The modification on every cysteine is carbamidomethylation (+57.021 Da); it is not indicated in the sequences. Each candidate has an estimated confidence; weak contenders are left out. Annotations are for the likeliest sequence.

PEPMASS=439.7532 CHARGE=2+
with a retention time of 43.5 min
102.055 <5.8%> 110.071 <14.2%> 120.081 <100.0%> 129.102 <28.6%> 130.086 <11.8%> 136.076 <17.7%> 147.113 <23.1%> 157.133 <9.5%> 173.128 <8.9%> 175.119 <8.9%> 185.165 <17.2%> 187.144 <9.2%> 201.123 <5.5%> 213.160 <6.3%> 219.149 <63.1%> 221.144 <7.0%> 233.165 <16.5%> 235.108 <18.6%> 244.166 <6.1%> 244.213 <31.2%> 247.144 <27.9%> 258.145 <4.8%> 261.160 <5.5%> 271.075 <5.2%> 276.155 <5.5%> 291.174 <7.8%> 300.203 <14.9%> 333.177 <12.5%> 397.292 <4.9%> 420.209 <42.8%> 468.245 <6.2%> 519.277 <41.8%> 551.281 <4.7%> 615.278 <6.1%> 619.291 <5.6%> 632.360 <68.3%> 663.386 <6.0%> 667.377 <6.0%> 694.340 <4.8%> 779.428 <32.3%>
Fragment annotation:
147.11,y1 +K
276.16,y2 +E
333.18,y3 +G
420.21,y4 +S
519.28,y5 +V
632.36,y6 +I
779.43,y7 +F
247.14,b2 +VF
129.10,y1-H2O
130.09,y1-NH3
258.15,y2-H2O
219.15,a2
185.17,internal IV-CO
213.16,internal IV
233.17,internal FI-CO
261.16,internal FI
102.06,imm E
120.08,imm F
Candidates:
1. VFIVSGEK, 0.99
Calculated monoisotopic mass: 877.4909 Da
Precursor error: +1.1 ppm
Share of listed intensity explained: 71%
Protein: Elongator complex protein 2 (EHI_111020, C4M5I3)
Position in protein: 586-593
Taxon: Entamoeba histolytica
Neutral mass: 877.492 Da
Residues whose order the peaks leave open: none

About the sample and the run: Organism: Entamoeba histolytica HM-1:IMSS. Experimental condition: strain: HM-1:IMSS; material: trophozoites; genotype: empty vector (pEhEx-HA mock); treatment: DSP crosslinking; medium: BIS medium; extract: anti-HA co-immunoprecipitation eluate. Proteins were subjected to digestion with trypsin. Instrument of acquisition: Orbitrap Fusion Lumos.